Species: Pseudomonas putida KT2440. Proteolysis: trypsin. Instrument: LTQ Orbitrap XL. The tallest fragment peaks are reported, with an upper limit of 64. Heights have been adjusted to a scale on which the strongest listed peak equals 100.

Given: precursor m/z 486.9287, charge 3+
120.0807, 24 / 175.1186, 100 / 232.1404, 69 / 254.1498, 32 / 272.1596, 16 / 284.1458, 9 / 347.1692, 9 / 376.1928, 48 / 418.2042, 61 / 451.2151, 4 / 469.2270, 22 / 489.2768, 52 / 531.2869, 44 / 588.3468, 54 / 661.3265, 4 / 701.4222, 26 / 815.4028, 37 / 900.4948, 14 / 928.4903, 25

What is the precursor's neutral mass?
Using (m/z − 1.00728) × 3, the mass is 1457.764 Da.

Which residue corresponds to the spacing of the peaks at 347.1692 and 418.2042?
The step is 71.0350; alanine (A) has residue mass 71.0371 and matches it.

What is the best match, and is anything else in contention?
EFREVPGLIADGR - firm, 99%

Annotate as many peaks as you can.
y1+ 175.1186
y2+ 232.1404
y3+ 347.1692
y4+ 418.2042
y5+ 531.2869
b5+ 661.3265
b7+ 815.4028
b8+ 928.4903
a8+ 900.4948
internal-VPG 254.1498
imm(F) 120.0807

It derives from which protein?
Cytidylate kinase (cmk, Q88M04), residues 121 to 133.